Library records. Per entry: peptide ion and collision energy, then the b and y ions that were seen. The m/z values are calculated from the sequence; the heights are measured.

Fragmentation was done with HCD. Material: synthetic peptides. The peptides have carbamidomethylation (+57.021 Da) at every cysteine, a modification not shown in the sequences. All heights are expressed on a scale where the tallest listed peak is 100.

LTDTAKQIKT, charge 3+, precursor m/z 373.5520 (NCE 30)
- 120.066|100 y1
- 215.139|12 b2
- 248.160|37 y2
- 344.721|11 y6(2+)
- 395.245|14 y7(2+)
- 452.759|24 y8(2+)
- 489.303|6 y4
- 503.282|28 y9(2+)
- 617.398|12 y5
- 688.435|20 y6
- 758.404|25 b7
- 789.483|15 y7

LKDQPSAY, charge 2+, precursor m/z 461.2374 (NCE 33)
- 182.081|100 y1
- 242.186|8 b2
- 253.118|26 y2
- 335.182|2 b6(2+)
- 340.150|5 y3
- 357.213|7 b3
- 437.203|25 y4
- 485.272|13 b4
- 669.357|6 b6
- 740.394|12 b7
- 808.384|11 y7

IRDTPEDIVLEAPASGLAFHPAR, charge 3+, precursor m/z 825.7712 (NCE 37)
- 175.119|11 y1
- 240.638|3 y4(2+)
- 270.192|2 b2
- 314.172|3 y5(2+)
- 343.209|29 y3
- 349.690|2 y6(2+)
- 356.685|2 b6(2+)
- 385.219|3 b3
- 414.198|21 b7(2+)
- 470.740|24 b8(2+)
- 478.259|5 y9(2+)
- 480.268|14 y4
- 486.267|7 b4
- 513.778|2 y10(2+)
- 520.275|11 b9(2+)
- 562.304|15 y11(2+)
- 576.817|3 b10(2+)
- 597.823|3 y12(2+)
- 627.336|15 y5
- 641.338|2 b11(2+)
- 698.373|24 y6
- 712.362|7 b6
- 768.420|1 y15(2+)
- 811.457|8 y7
- 827.389|95 b7
- 868.479|20 y8
- 940.473|61 b8
- 955.511|29 y9
- 1026.548|23 y10
- 1039.542|55 b9
- 1123.601|100 y11
- 1152.626|11 b10
- 1194.638|21 y12
- 1281.668|22 b11
- 1323.680|14 y13
- 1352.706|12 b12
- 1436.765|6 y14

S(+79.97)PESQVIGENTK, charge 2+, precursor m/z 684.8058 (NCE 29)
- 147.113|13 y1
- 248.160|6 y2
- 265.058|9 b2
- 362.203|12 y3
- 394.101|13 b3
- 491.246|4 y4
- 548.267|59 y5
- 601.307|23 y11(2+)
- 661.352|44 y6
- 760.420|35 y7
- 888.479|15 y8
- 975.511|100 y9
- 1104.553|8 y10
- 1222.499|15 b11

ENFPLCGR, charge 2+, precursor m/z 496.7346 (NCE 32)
- 175.119|3 y1
- 232.140|9 y2
- 244.093|29 b2
- 301.658|37 y5(2+)
- 375.192|6 y6(2+)
- 391.161|2 b3
- 392.171|20 y3
- 505.255|23 y4
- 602.308|100 y5
- 749.376|16 y6

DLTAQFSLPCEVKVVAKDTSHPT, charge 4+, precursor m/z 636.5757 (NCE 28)
- 120.066|21 y1
- 217.118|38 y2
- 229.118|50 b2
- 286.143|3 y8(3+)
- 330.166|24 b3
- 354.177|2 y3
- 401.203|6 b4
- 441.209|5 y4
- 524.268|2 y14(3+)
- 529.262|7 b5
- 542.257|4 y5
- 556.619|65 y15(3+)
- 594.314|18 y16(3+)
- 623.324|19 y17(3+)
- 641.362|3 y12(2+)
- 657.284|5 y6
- 672.347|36 y18(3+)
- 676.330|6 b6
- 705.883|5 y13(2+)
- 715.033|16 y19(3+)
- 738.712|14 y20(3+)
- 772.395|24 y21(3+)
- 785.379|5 y7
- 785.898|7 y14(2+)
- 834.425|100 y15(2+)
- 856.416|4 y8
- 879.958|7 b16(2+)
- 890.967|10 y16(2+)
- 934.483|27 y17(2+)
- 955.484|7 y9
- 1008.017|33 y18(2+)
- 1182.648|3 y11

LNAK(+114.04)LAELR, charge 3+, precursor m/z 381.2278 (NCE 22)
- 175.119|10 y1
- 228.134|20 b2
- 244.645|9 y4(2+)
- 271.158|10 b4(2+)
- 288.203|26 y2
- 299.171|11 b3
- 301.187|6 y5(2+)
- 327.700|4 b5(2+)
- 363.219|4 b6(2+)
- 417.246|69 y3
- 422.256|15 y6(2+)
- 457.775|34 y7(2+)
- 484.282|3 b8(2+)
- 488.283|100 y4
- 514.796|31 y8(2+)
- 541.309|26 b4
- 601.367|53 y5
- 654.393|9 b5
- 725.430|2 b6
- 843.505|3 y6